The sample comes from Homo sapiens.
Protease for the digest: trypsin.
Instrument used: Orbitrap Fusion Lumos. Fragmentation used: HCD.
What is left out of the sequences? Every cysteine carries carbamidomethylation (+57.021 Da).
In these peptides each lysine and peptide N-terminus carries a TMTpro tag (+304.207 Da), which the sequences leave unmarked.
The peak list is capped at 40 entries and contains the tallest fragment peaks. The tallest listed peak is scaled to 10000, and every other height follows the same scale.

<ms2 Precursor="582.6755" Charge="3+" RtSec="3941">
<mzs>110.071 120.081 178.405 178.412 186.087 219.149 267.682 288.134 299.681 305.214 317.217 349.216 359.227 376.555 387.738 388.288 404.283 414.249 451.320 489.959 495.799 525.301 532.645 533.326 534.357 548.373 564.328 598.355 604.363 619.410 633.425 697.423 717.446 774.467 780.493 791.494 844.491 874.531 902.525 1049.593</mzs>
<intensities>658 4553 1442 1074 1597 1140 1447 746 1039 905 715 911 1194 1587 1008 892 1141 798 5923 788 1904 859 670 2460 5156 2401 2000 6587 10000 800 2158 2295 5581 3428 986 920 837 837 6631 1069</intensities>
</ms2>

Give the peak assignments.
m/z 120.081: immonium F
m/z 186.087: internal-GQ
m/z 267.682: y2-CH4SO++
m/z 299.681: y2++
m/z 305.214: cleaved tag
m/z 317.217: y3-CH4SO++
m/z 349.216: y3++
m/z 404.283: b1+
m/z 451.320: y1+
m/z 533.326: b2+
m/z 534.357: y2-CH4SO+
m/z 598.355: y2+
m/z 604.363: b3+
m/z 633.425: y3-CH4SO+
m/z 697.423: y3+
m/z 717.446: b4+
m/z 774.467: b5+
m/z 780.493: y4-CH4SO+
m/z 844.491: y4+
m/z 874.531: a6+
m/z 902.525: b6+
m/z 1049.593: b7+

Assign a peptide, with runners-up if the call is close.
VEALGQFVM(ox)K (prob. 0.99)

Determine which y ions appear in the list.
y1, y2, y3 and y4.